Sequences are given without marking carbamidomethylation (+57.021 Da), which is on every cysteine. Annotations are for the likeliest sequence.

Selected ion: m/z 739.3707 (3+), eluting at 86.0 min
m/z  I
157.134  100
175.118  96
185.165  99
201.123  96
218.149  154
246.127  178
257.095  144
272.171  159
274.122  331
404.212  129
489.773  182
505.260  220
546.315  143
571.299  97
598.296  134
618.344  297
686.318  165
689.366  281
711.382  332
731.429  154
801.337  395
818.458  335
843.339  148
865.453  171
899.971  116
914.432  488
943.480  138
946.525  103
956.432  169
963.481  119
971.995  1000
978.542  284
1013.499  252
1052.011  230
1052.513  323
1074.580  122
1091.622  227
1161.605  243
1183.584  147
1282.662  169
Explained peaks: none made
ID: no confident match

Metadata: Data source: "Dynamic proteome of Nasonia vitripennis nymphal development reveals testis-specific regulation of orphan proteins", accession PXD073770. The sample material stems from Nasonia vitripennis. Cleavage enzyme: trypsin. The experiment used Q Exactive HF as its mass spectrometer.